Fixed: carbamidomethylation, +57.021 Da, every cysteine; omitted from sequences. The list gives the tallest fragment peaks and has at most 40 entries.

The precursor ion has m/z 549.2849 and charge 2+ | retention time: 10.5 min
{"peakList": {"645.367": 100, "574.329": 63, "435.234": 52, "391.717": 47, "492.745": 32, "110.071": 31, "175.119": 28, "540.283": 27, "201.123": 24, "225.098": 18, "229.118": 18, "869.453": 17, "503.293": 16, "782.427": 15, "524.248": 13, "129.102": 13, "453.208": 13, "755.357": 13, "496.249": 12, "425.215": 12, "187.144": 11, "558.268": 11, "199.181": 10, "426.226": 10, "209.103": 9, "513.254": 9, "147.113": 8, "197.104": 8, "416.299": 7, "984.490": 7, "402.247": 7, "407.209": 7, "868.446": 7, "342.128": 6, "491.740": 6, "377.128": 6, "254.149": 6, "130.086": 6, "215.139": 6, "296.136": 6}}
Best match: LDSHAATLNR
Confidence: high
Mods: none; Formula: C45H76N16O16; Calculated mass: 1096.5625 Da; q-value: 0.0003; From protein: Acetyl-CoA carboxylase 1 (ACACA, Q13085); Location: 945-954; Taxon: Homo sapiens; Cleavage: one end was not made by the enzyme; Order taken from the database: L8-N9
Peak annotations: 175.119 is y1, 402.247 is y3, 503.293 is y4, 574.329 is y5, 645.367 is y6, 782.427 is y7, 391.717 is y7²⁺, 869.453 is y8, 435.234 is y8²⁺, 984.490 is y9, 492.745 is y9²⁺, 229.118 is b2, 453.208 is b4, 524.248 is b5, 426.226 is y8-H2O²⁺, 201.123 is a2, 425.215 is a4, 496.249 is a5, 540.283 is precursor-H2O²⁺, 187.144 is internal TL-CO, 197.104 is internal SH-CO, 209.103 is internal HA, 215.139 is internal TL, 225.098 is internal SH, 296.136 is internal SHA, 110.071 is immonium H

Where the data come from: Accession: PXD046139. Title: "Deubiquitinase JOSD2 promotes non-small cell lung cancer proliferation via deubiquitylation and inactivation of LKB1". Species: Homo sapiens. Conditions of this sample: material: cell lysate affinity pull-down. The protein sample was treated with trypsin for digestion. Fragmentation was carried out by HCD, with Q Exactive Plus as the instrument.